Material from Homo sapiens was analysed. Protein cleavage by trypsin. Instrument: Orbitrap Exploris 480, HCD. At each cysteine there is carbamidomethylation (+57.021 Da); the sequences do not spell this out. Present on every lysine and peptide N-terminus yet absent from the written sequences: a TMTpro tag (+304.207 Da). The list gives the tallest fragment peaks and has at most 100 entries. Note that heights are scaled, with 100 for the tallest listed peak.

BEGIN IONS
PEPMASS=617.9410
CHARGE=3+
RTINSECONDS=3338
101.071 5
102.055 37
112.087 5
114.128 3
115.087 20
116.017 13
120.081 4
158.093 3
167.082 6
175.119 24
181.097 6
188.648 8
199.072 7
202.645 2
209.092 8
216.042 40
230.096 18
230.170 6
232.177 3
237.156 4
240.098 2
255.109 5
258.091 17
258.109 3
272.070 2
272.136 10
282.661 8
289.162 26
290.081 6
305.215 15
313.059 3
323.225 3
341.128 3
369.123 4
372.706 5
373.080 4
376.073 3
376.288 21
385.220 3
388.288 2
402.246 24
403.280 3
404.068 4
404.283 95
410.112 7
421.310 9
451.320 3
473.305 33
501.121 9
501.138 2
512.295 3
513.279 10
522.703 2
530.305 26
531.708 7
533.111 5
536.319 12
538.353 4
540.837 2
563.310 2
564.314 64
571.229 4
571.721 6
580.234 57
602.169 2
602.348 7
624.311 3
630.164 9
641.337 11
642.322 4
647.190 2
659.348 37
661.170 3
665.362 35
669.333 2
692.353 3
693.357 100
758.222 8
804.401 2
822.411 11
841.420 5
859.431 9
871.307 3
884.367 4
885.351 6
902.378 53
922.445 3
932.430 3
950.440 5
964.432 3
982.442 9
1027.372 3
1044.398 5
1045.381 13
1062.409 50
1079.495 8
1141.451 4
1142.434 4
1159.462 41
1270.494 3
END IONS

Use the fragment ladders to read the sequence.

The 3+ precursor at m/z 617.9410 corresponds to a neutral mass of 1850.801 Da.

y ladder (C-terminus first), start = water + proton (19.018):
y1 175.119: +156.101 = R
y2 289.162: +114.043 = N
y3 402.246: +113.084 = L/I
y4 530.305: +128.059 = Q
y5 659.348: +129.043 = E
y6 902.378: +243.030 = Y(+79.97)
y7 1062.409: +160.031 = C(+57.02)
y8 1159.462: +97.053 = P
From the final y ion to the full peptide (MH+): 692.35 = a gap, left open

b ions in order from the N-terminus, measured from a proton (1.007):
b1 404.283: +403.276 = V with the terminal +304.21
b2 564.314: +160.031 = C(+57.02)
b3 693.357: +129.043 = E
b5 950.440: +257.083 = a gap that fits C(+57.02) + P, or E + Q (order open)

Match: VCEPCY(+79.97)EQLNR, calculated mass 1850.802 Da. Caveat: nothing in these steps tells L from I.

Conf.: 99%
Fragment matches:
693.357,b3
404.283,b1
564.314,b2
580.234,y8^2
902.378,y6
1062.409,y7
1159.462,y8
216.042,imm(Y(ph))
102.055,imm(E)
659.348,y5
665.362,a3
530.305,y4
289.162,y2
402.246,y3
175.119,y1
376.288,a1
230.096,int PC-CO
258.091,int PC
305.215,cleaved tag
1045.381,y7-NH3
536.319,a2
641.337,y5-H2O
272.136,y2-NH3
513.279,y4-NH3
501.121,int PCY(+79.97)
630.164,int EPCY(+79.97)
758.222,int PCY(+79.97)EQ
531.708,y7^2
290.081,int CE
885.351,y6-NH3
571.721,y8-NH3^2
950.440,b5
1044.398,y7-H2O
533.111,int CY(+79.97)E
101.071,imm(Q)
112.087,imm(R-NH3)
884.367,y6-H2O
642.322,y5-NH3
1142.434,y8-NH3
1141.451,y8-H2O
373.080,int Y(+79.97)E
571.229,y8-H2O^2
404.068,int CY(+79.97)
661.170,int CY(+79.97)EQ
512.295,y4-H2O
158.093,y1-NH3
376.073,int CY(+79.97)-CO
871.307,int PCY(+79.97)EQL
385.220,y3-NH3
932.430,b5-H2O
258.109,int EQ
1270.494,y9-H2O
922.445,a5
501.138,int Y(+79.97)EQ
272.070,int CE-H2O
240.098,int EQ-H2O
522.703,y7-H2O^2